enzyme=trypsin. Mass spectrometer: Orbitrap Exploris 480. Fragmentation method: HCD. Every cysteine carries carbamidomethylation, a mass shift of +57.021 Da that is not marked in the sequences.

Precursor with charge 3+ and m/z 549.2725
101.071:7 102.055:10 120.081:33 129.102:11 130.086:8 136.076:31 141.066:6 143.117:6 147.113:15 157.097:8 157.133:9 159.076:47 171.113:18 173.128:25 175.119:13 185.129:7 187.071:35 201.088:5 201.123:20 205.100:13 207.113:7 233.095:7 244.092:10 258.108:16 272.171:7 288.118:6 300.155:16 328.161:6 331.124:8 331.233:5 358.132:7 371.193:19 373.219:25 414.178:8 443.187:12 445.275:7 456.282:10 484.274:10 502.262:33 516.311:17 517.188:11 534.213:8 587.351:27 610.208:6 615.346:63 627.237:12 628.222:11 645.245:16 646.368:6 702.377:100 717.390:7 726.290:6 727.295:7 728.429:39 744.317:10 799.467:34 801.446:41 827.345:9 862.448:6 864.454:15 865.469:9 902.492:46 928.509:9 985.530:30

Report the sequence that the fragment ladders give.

Precursor record: m/z 549.2725 | charge 3+ | neutral mass 1644.796 Da.

We read the y series from the C-terminus, starting from water plus a proton (19.018):
y1 147.113: +128.095 = K
y3 331.233: +184.120 = a gap consistent with A + L/I
y4 445.275: +114.042 = N
y5 516.311: +71.036 = A
y6 587.351: +71.040 = A
y7 702.377: +115.026 = D
y8 801.446: +99.069 = V
y9 902.492: +101.046 = T
How far from the last y ion to MH+? 743.31 = an open gap

b-ion series, N-terminus onward, starting at 1.007 (a proton):
b ion 187.071: +186.064 = a gap consistent with W, or A + D, or E + G
b ion 288.118: +101.047 = T
b ion 517.188: +229.070 = a gap consistent with D + N
b ion 645.245: +128.057 = Q
b ion 744.317: +99.072 = V

From these steps alone: <186.064>T<229.070>QVTVDAAN<184.120>K.

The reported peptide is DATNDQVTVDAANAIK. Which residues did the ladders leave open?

186.064 Da is DA, whose residues add up to 186.064.
229.070 Da is ND, whose residues add up to 229.070.
184.120 Da is AI, whose residues add up to 184.121.
The whole peptide comes to 1644.795 Da, against 1644.796 measured.

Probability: 99%
Matched peaks: 147.113 is y1 | 331.233 is y3 | 445.275 is y4 | 516.311 is y5 | 587.351 is y6 | 702.377 is y7 | 801.446 is y8 | 902.492 is y9 | 187.071 is b2 | 288.118 is b3 | 517.188 is b5 | 645.245 is b6 | 744.317 is b7 | 129.102 is y1-H2O | 130.086 is y1-NH3 | 627.237 is b6-H2O | 628.222 is b6-NH3 | 727.295 is b7-NH3 | 827.345 is b8-H2O | 159.076 is a2 | 258.108 is internal DAA | 328.161 is internal AANA | 331.124 is internal TND | 358.132 is internal NDQ | 101.071 is Imm-Q
Likely co-fragmented peptide: LGEALLEPTR (2+, m/z 549.81): 171.113 is b2 | 175.119 is y1 | 300.155 is b3 | 371.193 is b4 | 373.219 is y3 | 484.274 is b5 | 502.262 is y4 | 615.346 is y5 | 728.429 is y6 | 799.467 is y7 | 928.509 is y8 | 985.530 is y9